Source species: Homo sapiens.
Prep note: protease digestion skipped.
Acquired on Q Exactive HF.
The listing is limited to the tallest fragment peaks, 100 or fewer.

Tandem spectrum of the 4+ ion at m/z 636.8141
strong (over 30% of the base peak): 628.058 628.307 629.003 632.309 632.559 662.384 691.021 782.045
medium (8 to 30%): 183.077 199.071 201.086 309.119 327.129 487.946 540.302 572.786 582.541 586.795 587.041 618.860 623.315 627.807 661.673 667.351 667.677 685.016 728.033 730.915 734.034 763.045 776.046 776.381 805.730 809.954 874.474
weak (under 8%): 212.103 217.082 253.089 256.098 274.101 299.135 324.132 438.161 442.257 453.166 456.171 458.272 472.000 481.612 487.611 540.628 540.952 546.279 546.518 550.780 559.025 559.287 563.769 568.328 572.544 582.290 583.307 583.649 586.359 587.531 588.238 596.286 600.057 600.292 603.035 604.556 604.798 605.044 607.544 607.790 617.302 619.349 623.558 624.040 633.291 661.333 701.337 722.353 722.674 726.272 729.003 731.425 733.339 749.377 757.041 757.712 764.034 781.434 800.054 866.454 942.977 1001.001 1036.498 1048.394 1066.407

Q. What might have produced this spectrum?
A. EAGSEADHEGTHSTKRGHAKSRPV
Est. probability: 99%

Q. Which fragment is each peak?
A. b(2)-18 = 183.077, int SE-18 = 199.071, b(2) = 201.086, int SE = 217.082, int DH = 253.089, int GSE = 274.101, int ADH = 324.132, b(4)-18 = 327.129, int EADH = 453.166, b(5)-18 = 456.171, y(4) = 458.272, y(13)(3+) = 487.611, y(13)(3+)+i = 487.946, y(15)(3+) = 540.302, y(15)(3+)+i = 540.628, y(10)(2+) = 568.328, y(21)(4+) = 572.544, y(21)(4+)+i = 572.786, y(16)(3+) = 583.307, y(16)(3+)+i = 583.649, y(5) = 586.359, y(22)(4+) = 586.795, y(22)(4+)+i = 587.041, y(23)(4+) = 604.556, y(23)(4+)+i = 604.798, y(23)(4+)+2i = 605.044, y(11)(2+) = 618.860, y(17)(3+) = 629.003, parent-18(4+) = 632.309, parent-17(4+) = 632.559, y(12)(2+) = 662.384, y(18)(3+) = 667.351, y(18)(3+)+i = 667.677, y(19)(3+) = 691.021, y(13)(2+) = 730.915, y(13)(2+)+i = 731.425, y(20)(3+) = 734.034, y(21)(3+) = 763.045, y(14)(2+) = 781.434, y(22)(3+) = 782.045, y(23)(3+) = 805.730, y(15)(2+) = 809.954, y(16)(2+) = 874.474, y(17)(2+) = 942.977, b(11)-18 = 1066.407